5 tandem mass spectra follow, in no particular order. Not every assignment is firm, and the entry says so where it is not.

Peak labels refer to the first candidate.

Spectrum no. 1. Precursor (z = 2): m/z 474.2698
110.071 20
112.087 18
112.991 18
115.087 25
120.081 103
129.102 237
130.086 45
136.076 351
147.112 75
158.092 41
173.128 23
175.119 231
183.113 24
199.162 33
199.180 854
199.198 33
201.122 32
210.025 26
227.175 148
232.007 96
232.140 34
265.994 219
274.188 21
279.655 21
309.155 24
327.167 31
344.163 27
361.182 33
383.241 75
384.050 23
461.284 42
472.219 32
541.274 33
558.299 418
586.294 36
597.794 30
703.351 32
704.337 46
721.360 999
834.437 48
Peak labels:
175.119	y1+ +R
232.140	y2+ +G
461.284	y4+ +TK
558.299	y5+ +D(-18.01)
279.655	y5++
721.360	y6+ +Y
361.182	y6++
834.437	y7+ +I
227.175	b2+ +LI
158.092	y1-NH3+
541.274	y5-NH3+
703.351	y6-H2O+
704.337	y6-NH3+
199.180	a2+
309.155	int(D(-18.01)TK-H2O)
327.167	int(D(-18.01)TK)
112.087	R-NH3 immonium
136.076	Y immonium
Suggested sequence: LIYD(-18.01)TKGR - 0.90
Calculated monoisotopic mass: 946.5236 Da
Organism: Homo sapiens
Precursor neutral mass: 946.525 Da

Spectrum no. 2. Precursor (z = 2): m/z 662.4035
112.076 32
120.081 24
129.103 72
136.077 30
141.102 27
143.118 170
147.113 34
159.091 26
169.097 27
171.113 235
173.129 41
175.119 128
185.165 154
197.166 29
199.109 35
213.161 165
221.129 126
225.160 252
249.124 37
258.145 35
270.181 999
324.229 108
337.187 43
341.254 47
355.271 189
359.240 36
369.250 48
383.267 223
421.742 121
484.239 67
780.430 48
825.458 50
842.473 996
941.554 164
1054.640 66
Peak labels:
175.119	y1+ +R
359.240	y3+ +LA
842.473	y7+
421.742	y7++
941.554	y8+ +V
1054.640	y9+ +L
171.113	b2+ +GL
270.181	b3+ +V
383.267	b4+ +L
825.458	y7-NH3+
143.118	a2+
355.271	a4+
185.165	int(LV-CO)
199.109	int(PT)
213.161	int(LV)
258.145	int(TK(+27.99))
484.239	int(PTK(+27.99)E)
Suggested sequence: GLVLVPTK(+27.99)ELAR - 0.85
Calculated monoisotopic mass: 1322.7922 Da
Organism: Homo sapiens
Precursor neutral mass: 1322.792 Da

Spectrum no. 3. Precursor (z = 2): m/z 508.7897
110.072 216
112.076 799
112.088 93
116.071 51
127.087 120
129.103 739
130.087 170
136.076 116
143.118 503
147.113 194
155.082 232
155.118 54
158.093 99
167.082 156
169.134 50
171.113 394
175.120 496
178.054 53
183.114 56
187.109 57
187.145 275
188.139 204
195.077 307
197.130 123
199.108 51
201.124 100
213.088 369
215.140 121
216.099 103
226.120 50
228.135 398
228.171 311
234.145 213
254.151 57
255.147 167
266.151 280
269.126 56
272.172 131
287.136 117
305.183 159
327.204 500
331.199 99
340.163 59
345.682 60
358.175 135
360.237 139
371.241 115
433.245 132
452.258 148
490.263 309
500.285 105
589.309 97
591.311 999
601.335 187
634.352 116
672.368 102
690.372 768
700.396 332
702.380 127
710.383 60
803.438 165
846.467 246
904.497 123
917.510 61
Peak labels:
147.113	y1+ +K
234.145	y2+ +S
305.183	y3+ +A
433.245	y5+ +GA
490.263	y6+ +G
591.311	y7+ +T
690.372	y8+ +V
846.467	y9+ +K(+27.99)
917.510	y10+ +A
171.113	b2+ +VA
327.204	b3+ +K(+27.99)
129.103	y1-H2O+
130.087	y1-NH3+
672.368	y8-H2O+
143.118	a2+
500.285	prec-NH3++
216.099	int(TGG)
287.136	int(TGGA)
Suggested sequence: VAK(+27.99)VTGGAASK - 0.90
Calculated monoisotopic mass: 1015.5662 Da
Organism: Homo sapiens
Precursor neutral mass: 1015.565 Da

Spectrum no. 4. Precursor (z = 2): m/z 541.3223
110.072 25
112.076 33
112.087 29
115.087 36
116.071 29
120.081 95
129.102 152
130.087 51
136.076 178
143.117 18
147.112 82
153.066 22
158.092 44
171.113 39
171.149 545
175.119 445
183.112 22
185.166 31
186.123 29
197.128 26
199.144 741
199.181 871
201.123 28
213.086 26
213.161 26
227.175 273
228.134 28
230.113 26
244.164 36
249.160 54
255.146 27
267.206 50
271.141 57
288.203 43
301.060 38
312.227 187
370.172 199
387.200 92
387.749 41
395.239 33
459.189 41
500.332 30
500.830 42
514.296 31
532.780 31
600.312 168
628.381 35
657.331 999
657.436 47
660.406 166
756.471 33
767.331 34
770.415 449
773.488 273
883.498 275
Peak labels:
175.119	y1+ +R
387.200	y3+ +PD
600.312	y5+ +GK(+27.99)
657.331	y6+ +G
770.415	y7+ +I
883.498	y8+ +L
199.144	b2+ +VV
312.227	b3+ +L
158.092	y1-NH3+
370.172	y3-NH3+
387.749	b8-H2O++
171.149	a2+
143.117	int(IG-CO)
171.113	int(IG)
185.166	int(VL-CO)
199.181	int(LI-CO)
213.086	int(PD)
213.161	int(VL)
227.175	int(LI)
228.134	int(IGG)
271.141	int(GGK(+27.99))
112.087	R-NH3 immonium
Suggested sequence: VVLIGGK(+27.99)PDR - 0.90
Calculated monoisotopic mass: 1080.6291 Da
Organism: Homo sapiens
Precursor neutral mass: 1080.630 Da

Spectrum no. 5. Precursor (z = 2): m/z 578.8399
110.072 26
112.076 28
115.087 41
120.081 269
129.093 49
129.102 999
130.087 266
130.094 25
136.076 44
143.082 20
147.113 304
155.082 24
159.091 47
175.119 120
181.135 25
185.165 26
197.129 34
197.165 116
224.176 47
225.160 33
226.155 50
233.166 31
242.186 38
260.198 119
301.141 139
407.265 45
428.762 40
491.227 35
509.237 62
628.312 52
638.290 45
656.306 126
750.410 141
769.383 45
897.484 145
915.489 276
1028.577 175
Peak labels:
147.113	y1+ +K
260.198	y2+ +L
407.265	y3+ +F
915.489	y8+
1028.577	y9+ +L
242.186	b2+ +KL
750.410	b7+
897.484	b8+ +F
129.102	y1-H2O+
130.087	y1-NH3+
224.176	b2-H2O+
225.160	b2-NH3+
155.082	int(GP)
226.155	int(PK)
120.081	F immonium
Suggested sequence: KLED(-18.01)GPKFLK - 0.40 or KLE(-18.01)DGPKFLK - 0.35
The peaks do not settle the modification site.
Precursor neutral mass: 1155.665 Da

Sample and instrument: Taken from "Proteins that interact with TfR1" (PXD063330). The biological material was derived from Homo sapiens. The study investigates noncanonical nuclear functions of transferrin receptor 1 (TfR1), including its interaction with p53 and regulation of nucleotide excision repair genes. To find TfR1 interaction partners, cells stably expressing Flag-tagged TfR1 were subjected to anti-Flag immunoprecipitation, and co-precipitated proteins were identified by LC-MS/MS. Protease used: trypsin. Acquisition details: instrument Q Exactive, fragmentation HCD.